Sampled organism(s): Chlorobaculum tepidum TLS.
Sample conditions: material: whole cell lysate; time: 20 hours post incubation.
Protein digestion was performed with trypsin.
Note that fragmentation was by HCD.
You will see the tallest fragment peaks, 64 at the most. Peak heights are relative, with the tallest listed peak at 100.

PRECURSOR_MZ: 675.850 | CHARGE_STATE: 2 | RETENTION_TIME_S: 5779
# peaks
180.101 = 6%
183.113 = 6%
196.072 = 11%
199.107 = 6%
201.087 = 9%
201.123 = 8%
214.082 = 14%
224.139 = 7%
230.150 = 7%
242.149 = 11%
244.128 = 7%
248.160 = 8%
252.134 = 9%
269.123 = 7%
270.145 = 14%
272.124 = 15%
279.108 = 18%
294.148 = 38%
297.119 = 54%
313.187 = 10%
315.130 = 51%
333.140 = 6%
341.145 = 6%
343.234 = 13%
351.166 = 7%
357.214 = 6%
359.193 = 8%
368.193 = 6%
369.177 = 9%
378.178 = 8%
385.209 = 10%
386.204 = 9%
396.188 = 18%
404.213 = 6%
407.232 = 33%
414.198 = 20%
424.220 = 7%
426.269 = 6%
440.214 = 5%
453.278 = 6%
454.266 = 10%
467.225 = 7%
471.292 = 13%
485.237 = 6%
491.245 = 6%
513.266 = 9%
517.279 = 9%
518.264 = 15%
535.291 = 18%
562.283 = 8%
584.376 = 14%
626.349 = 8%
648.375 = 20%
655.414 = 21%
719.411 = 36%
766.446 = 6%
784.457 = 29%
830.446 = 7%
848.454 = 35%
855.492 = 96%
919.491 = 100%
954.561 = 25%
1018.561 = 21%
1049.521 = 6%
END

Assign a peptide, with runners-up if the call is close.
GSSTVAEALQLM(ox)K
Est. probability: 0.99

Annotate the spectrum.
919.491: y8; 855.492: y8-CH4SO; 315.130: b4-H2O; 294.148: y2; 719.411: y6; 848.454: y7; 407.232: y3; 784.457: y7-CH4SO; 954.561: y9-CH4SO; 655.414: y6-CH4SO; 1018.561: y9; 414.198: b5-H2O; 648.375: y5; 535.291: y4; 518.264: y4-NH3; 272.124: int. AEA; 584.376: y5-CH4SO; 214.082: b3-H2O; 343.234: y3-CH4SO; 471.292: y4-CH4SO; 242.149: int. LQ; 385.209: int. AEAL; 313.187: int. ALQ; 201.087: int. AE; 517.279: y4-H2O; 201.123: int. TV; 359.193: int. STVA; 230.150: y2-CH4SO; 830.446: y7-H2O; 333.140: b4; 426.269: int. ALQL; 183.113: int. TV-H2O; 485.237: b6-H2O

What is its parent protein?
CBS domain protein (CT2044, Q8KAV7), residues 25 to 37.